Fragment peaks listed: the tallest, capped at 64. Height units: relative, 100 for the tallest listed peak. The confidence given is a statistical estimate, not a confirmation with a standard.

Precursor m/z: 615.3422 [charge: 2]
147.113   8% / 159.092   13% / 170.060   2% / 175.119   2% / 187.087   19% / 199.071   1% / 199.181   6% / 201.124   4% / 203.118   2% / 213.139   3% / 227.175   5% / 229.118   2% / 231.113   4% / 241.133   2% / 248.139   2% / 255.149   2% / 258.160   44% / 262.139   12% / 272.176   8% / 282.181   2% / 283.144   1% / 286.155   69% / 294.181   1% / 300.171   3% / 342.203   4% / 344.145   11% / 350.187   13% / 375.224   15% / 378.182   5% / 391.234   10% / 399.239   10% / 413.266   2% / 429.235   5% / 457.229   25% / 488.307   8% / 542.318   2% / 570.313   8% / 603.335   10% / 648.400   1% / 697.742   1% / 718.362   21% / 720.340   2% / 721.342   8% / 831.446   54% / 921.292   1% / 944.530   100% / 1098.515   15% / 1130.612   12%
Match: VWLIDDILDK
Estimated probability: 99%
Mods: none | Theoretical neutral mass: 1228.6703 Da | Bond coverage: 9 of 9 | Protein: Pseudouridylate synthase 1 homolog (Pus1, Q9WU56) | Neutral mass: 1228.670 Da | Residues whose order the peaks leave open: none
Identified fragments: y1 147.11 | W immonium 159.09 | internal-LI-CO 199.18 | internal-ID-CO 201.12 | internal-LI 227.18 | internal-ID 229.12 | a2 258.16 | y2 262.14 | internal-WL-CO 272.18 | b2 286.16 | internal-WL 300.17 | internal-LID 342.20 | internal-IDD 344.15 | y3 375.22 | b3 399.24 | internal-LIDD 457.23 | y4 488.31 | y5 603.34 | y6 718.36 | y7 831.45 | y8 944.53 | y9 1130.61

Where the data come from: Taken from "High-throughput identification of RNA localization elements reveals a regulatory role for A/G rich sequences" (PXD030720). The origin of the sample is Mus musculus. Conditions of this sample: material: RNA pull-down eluate from differentiated neuronal cell lysate; extract: desthiobiotinylated RNA affinity purification. The protease here was trypsin. The spectra were recorded on Q Exactive HF. The peak lists were processed by MaxQuant, which moves fragments of known charge to their 1+ m/z.